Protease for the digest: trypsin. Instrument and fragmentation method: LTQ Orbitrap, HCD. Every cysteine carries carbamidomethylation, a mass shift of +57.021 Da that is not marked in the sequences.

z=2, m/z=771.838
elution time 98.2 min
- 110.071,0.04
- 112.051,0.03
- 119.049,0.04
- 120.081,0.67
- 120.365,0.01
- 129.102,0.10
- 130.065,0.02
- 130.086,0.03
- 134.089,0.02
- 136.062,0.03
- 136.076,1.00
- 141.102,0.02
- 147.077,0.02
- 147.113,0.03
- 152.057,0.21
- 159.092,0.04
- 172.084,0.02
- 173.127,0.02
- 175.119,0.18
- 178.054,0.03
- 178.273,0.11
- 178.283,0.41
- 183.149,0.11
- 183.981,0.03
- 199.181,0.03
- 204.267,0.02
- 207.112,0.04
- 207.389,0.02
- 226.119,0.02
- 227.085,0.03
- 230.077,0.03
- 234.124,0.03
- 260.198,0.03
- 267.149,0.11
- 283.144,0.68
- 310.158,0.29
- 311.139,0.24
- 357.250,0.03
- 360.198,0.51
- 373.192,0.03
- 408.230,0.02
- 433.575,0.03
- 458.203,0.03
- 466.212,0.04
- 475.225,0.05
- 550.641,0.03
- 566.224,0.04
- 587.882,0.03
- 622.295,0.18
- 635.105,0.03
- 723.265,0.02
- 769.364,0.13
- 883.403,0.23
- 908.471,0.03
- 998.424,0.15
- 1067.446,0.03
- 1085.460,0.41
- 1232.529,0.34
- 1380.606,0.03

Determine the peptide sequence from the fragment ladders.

The precursor sits at m/z 771.838 with charge 2+, so the neutral mass is 1541.661 Da.

From the C-terminus, the y series, with water plus one proton (19.018) as its origin:
y1 175.119: +156.101 = R
y3 360.198: +185.079 = a gap that could be A + N, or G + Q
y4 475.225: +115.027 = D
y5 622.295: +147.070 = F
y6 769.364: +147.069 = F
y7 883.403: +114.039 = N
y8 998.424: +115.021 = D
y9 1085.460: +87.036 = S
y10 1232.529: +147.069 = F
Final y -> MH+: 310.14 = a gap that could be F + Y

Series: b; read from: N-terminus; start: a proton (1.007):
b2 311.139: +310.132 = a gap that could be F + Y
b3 458.203: +147.064 = F

Putting the steps together: <310.132>FSDNFFD<185.079>R. This is not a full sequence.

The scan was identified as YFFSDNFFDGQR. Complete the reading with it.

310.132 = YF (calculated 310.132)
185.079 = GQ (calculated 185.080)
Its calculated mass is 1541.658 Da, and the precursor gives 1541.661.

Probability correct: 0.99
What each peak is: 175.119 (y1), 360.198 (y3), 475.225 (y4), 622.295 (y5), 769.364 (y6), 883.403 (y7), 998.424 (y8), 1085.460 (y9), 1232.529 (y10), 311.139 (b2), 458.203 (b3), 1067.446 (y9-H2O), 283.144 (a2), 230.077 (int. DN), 120.081 (immonium F), 136.076 (immonium Y)